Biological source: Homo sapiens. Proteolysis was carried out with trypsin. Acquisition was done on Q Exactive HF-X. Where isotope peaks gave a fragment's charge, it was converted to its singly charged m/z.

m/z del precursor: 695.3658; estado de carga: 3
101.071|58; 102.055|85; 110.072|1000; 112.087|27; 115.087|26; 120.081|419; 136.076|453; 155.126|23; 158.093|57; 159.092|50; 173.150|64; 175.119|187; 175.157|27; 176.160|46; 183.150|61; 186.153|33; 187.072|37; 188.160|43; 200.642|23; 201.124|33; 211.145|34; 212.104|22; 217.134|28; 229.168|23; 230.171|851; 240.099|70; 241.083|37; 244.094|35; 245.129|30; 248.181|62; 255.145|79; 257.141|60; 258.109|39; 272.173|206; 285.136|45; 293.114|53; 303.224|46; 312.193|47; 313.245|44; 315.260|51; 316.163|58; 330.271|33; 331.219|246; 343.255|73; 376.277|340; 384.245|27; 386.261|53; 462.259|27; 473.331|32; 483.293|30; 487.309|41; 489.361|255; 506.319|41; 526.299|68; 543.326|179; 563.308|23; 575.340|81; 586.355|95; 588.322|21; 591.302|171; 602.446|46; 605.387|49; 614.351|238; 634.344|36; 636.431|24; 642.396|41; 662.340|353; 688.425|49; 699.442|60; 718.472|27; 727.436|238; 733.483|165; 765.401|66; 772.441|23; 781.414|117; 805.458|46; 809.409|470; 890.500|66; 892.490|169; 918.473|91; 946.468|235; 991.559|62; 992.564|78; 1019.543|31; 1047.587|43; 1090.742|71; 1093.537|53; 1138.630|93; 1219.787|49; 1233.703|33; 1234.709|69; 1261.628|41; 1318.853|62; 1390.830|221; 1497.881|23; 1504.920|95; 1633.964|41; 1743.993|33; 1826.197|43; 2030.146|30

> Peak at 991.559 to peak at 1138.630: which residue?
Subtraction gives 147.071, which matches the residue mass of phenylalanine (F) (147.068).

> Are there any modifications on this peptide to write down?
Yes. What should be reported: a TMT 6/10/11-plex tag on the N-terminus.

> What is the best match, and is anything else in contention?
[+229.1629]-TMEAFHFVSYVPITGR 99%

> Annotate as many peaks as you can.
y1 175.119, y5 543.326, y6 642.396, y7 805.458, y8 892.490, y9 991.559, y10 1138.630, b1 331.219, b2 462.259, b3 591.302, b4 662.340, b5 809.409, b6 946.468, b7 1093.537, y1-17 158.093, y3-17 316.163, y5-17 526.299, b9-18 1261.628, a1 303.224, a3 563.308, a4 634.344, a5 781.414, a6 918.473, int(PI-28) 183.150, int(PI) 211.145, int(FH-28) 257.141, int(FH) 285.136, int(PIT) 312.193, imm. E 102.055, imm. H 110.072, imm. R-17 112.087, imm. F 120.081, imm. Y 136.076, intact tag 230.171

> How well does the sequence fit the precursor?
Error -0.4 ppm vs. calculated m/z 695.3661.